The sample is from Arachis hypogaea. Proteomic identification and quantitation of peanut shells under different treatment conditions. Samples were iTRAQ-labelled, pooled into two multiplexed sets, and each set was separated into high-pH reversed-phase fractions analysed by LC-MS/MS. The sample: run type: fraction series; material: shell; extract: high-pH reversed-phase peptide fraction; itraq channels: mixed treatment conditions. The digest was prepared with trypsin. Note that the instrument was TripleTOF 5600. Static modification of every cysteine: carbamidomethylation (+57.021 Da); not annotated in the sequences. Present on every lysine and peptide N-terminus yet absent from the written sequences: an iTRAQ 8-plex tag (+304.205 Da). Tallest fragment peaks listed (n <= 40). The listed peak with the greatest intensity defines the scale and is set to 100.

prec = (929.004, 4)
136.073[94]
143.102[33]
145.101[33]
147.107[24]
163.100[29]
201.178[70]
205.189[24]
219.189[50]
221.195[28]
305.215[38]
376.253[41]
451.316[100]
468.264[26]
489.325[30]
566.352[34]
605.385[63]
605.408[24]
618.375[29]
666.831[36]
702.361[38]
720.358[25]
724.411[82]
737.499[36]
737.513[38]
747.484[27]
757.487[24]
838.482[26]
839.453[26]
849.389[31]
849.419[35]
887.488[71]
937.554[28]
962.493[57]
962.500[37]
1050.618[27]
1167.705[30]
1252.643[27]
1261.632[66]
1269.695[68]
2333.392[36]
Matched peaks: 451.316 is y1+, 566.352 is y2+, 724.411 is y4+, 887.488 is y5+, 737.513 is b1+, 1167.705 is b13++, 757.487 is int. PNKL, 136.073 is immonium Y, 305.215 is intact tag
Proposed peptides:
#1 KPNKLPGEVISEEYSLEYGTDK - 90%
Bond coverage: 6 of 21